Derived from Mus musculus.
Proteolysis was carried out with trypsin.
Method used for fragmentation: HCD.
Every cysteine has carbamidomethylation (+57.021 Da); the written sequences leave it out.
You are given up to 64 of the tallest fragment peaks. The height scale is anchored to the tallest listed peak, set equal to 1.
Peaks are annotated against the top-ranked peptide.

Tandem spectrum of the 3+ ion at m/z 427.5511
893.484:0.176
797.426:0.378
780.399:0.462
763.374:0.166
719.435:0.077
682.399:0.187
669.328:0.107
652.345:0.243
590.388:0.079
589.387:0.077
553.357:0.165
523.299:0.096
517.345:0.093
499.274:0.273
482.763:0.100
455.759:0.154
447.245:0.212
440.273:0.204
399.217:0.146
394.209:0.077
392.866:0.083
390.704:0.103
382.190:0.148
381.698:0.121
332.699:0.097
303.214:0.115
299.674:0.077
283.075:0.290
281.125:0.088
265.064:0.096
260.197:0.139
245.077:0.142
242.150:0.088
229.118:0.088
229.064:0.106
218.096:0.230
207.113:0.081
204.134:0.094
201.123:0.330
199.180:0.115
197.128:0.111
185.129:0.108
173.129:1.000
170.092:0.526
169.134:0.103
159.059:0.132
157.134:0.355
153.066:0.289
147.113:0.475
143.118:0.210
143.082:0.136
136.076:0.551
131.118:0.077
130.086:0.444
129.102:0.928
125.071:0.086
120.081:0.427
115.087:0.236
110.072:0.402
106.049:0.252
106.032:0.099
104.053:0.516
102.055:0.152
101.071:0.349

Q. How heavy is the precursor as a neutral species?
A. 1279.631 Da, the result of (m/z minus 1.00728) times 3.

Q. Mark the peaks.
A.
ion	m/z
y1 +K	147.113
y2 +G	204.134
y4 +RY	523.299
y5 +E	652.345
y6 +Q	780.399
y6++	390.704
y7 +L	893.484
y7++	447.245
y8++ +A	482.763
y1-H2O	129.102
y1-NH3	130.086
y6-NH3	763.374
y6-H2O++	381.698
y6-NH3++	382.190
b2-NH3	229.064
a2	218.096
imm(Q)	101.071
imm(E)	102.055
imm(M)	104.053
imm(Y)	136.076

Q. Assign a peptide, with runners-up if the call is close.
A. {"NMAALQERYGK": "secure, 99%"}

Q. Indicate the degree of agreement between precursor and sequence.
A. The expected m/z is 427.5520, making the error -2.2 ppm.

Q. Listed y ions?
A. y1, y2, y4, y5, y6, y7 and y8.

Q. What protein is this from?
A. GRIP1-associated protein 1 (Gripap1, Q8VD04), residues 146 to 156.

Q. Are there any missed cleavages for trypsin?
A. 1; cleavage was missed after R8.